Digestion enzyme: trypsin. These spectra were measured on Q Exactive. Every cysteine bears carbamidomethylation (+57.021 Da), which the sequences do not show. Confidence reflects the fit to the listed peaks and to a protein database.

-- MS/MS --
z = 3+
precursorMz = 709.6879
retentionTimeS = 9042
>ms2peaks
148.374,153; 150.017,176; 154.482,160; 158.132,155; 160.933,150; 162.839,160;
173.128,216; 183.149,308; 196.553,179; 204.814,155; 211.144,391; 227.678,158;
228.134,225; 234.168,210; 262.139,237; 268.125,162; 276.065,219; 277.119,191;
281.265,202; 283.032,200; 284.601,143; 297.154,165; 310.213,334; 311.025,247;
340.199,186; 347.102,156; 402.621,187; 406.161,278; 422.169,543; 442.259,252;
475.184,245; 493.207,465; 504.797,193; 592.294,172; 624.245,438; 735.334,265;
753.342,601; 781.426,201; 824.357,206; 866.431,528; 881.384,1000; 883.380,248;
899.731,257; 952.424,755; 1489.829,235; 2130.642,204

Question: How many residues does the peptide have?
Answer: It contains 19 residues.

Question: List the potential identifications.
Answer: LSFEEFLPLVAGLSMACDK, 99%

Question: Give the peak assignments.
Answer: y2 (262.139), y3 (422.169), y4 (493.207), y5 (624.245), y7 (824.357), y8 (881.384), y9 (952.424), b6 (753.342), b7 (866.431), b6-18 (735.334), a2 (173.128), internal LP-28 (183.149), internal LP (211.144), internal VAG (228.134), internal CD (276.065), internal FE (277.119), internal PLV (310.213), internal ACD (347.102), internal FEE (406.161)